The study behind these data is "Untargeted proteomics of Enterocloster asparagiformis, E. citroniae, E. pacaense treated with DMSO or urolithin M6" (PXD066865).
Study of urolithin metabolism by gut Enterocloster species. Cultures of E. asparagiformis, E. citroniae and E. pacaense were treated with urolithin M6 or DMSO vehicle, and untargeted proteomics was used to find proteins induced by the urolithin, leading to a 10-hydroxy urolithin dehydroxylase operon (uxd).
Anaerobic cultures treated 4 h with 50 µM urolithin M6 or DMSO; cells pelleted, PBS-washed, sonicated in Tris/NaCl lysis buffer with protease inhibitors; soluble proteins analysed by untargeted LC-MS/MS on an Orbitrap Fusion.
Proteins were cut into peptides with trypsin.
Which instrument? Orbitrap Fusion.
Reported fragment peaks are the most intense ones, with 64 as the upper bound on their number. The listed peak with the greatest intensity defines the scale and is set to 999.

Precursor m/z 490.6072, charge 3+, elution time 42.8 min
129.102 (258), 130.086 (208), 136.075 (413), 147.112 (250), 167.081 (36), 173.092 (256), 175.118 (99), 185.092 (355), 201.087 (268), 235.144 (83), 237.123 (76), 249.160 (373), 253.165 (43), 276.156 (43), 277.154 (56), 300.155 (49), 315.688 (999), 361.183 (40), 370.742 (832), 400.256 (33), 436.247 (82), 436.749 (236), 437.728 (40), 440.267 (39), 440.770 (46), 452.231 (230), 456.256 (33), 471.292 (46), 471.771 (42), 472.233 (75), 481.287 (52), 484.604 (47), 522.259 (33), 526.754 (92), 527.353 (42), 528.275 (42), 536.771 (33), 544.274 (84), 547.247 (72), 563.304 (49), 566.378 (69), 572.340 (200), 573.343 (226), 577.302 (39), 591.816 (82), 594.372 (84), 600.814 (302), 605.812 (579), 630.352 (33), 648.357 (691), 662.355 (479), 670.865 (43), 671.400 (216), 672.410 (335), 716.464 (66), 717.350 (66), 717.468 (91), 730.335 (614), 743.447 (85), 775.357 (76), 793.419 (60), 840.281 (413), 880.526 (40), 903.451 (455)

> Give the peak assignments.
147.11,y1 +K
527.35,y5
370.74,y7^2+ +GR
471.77,y9^2+ +SD
600.81,y11^2+ +EE
528.28,b4
730.34,b6 +SD
472.23,b8^2+ +GR
577.30,b10^2+ +PI
605.81,b11^2+ +G
662.36,b12^2+ +I
129.10,y1-H2O
130.09,y1-NH3
253.17,b2-NH3
484.60,precursor-H2O^3+

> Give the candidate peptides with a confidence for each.
LREESDGRPIGIK
Conf.: 99%

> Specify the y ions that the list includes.
y1, y5, y7, y9 and y11.

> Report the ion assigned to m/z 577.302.
m/z 577.302 is b10^2+: the first 10 residues (LREESDGRPI), charge 2+.